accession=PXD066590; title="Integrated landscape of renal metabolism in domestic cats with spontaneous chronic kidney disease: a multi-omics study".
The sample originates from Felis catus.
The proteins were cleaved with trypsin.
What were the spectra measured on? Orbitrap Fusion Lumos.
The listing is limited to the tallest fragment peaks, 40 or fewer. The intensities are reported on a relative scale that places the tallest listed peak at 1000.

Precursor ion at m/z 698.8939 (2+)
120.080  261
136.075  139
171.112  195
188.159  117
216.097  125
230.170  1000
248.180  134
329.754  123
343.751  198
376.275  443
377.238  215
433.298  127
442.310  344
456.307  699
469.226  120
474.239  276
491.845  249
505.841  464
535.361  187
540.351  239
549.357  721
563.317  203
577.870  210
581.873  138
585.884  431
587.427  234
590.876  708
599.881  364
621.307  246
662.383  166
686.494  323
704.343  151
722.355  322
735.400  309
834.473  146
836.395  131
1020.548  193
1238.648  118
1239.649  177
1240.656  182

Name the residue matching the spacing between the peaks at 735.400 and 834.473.
Delta = 99.073; match: valine (V) (residue mass 99.068).

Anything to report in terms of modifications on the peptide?
Yes. Present: a TMT 6/10/11-plex tag on the N-terminus and a TMT 6/10/11-plex tag on K8.

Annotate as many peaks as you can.
immonium F 120.080 | intact tag 230.170 | y1 376.275 | b1 377.238 | y2 433.298 | b2 563.317 | b3 662.383 | y5 735.400 | y6 834.473 | y7 1020.548

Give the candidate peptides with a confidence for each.
[TMT6plex]-FWVGNMGK[TMT6plex], firm, 99%

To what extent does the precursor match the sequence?
The m/z calculates to 698.8942, so the error is -0.4 ppm.

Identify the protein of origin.
Acyl-coenzyme A oxidase (ACOX3, A0ABI7Z2U2), residues 195 to 202.

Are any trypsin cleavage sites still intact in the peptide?
No missed cleavages.

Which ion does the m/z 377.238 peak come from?
The ion b1 gives the peak at m/z 377.238; it corresponds to the first residue (F), charge 1+.